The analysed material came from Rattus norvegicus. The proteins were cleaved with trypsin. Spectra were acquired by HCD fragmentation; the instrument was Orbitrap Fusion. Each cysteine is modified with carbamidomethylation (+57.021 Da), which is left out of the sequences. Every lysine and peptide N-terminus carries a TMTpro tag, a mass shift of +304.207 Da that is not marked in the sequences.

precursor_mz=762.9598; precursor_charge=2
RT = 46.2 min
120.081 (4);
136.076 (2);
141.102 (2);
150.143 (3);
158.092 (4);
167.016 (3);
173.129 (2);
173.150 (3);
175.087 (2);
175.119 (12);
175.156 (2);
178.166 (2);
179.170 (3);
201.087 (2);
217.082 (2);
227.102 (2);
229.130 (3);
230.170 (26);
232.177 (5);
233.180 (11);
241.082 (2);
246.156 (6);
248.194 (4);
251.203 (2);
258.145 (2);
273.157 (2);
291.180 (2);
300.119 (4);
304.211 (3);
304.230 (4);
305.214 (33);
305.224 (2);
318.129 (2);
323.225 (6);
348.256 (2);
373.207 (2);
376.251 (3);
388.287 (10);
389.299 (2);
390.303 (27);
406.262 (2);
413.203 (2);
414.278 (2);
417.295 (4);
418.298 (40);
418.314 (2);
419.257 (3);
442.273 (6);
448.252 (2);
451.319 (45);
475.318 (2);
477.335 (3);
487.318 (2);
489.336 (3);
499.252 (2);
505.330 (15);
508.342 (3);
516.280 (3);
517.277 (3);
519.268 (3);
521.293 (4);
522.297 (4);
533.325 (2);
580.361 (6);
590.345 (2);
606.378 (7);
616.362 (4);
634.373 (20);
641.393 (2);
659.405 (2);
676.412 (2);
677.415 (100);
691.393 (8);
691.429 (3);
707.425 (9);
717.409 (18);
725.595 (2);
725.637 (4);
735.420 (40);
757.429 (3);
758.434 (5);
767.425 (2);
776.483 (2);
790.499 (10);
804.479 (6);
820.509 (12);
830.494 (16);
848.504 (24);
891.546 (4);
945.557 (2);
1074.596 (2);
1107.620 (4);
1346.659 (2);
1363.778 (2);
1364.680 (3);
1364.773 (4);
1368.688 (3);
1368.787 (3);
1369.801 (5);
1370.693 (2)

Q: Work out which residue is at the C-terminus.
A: K = lysine.

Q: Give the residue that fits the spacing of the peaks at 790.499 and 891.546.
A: Peak-to-peak difference 101.047; matches threonine (T), residue mass 101.048.

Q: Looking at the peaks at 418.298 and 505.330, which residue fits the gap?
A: With a residue mass of 87.032, serine (S) matches the gap of 87.032.

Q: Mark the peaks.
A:
451.32,y1 +K
580.36,y2 +E
677.42,y3 +P
790.50,y4 +L
891.55,y5 +T
1107.62,y7 +SE
418.30,b1 +L
505.33,b2 +S
634.37,b3 +E
735.42,b4 +T
848.50,b5 +L
945.56,b6 +P
1074.60,b7 +E
659.41,y3-H2O
487.32,b2-H2O
616.36,b3-H2O
717.41,b4-H2O
830.49,b5-H2O
390.30,a1
477.34,a2
606.38,a3
707.43,a4
820.51,a5
217.08,int. SE
227.10,int. PE
300.12,int. SET-H2O
318.13,int. SET
305.21,intact tag

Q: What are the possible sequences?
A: LSETLPEK, probability 0.99

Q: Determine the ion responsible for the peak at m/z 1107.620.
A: What appears at m/z 1107.620 is y7, namely the last 7 residues (SETLPEK), charge 1+.

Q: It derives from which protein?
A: 5-phosphohydroxy-L-lysine phospho-lyase (Phykpl, A0A8J8XD81), residues 96 to 103.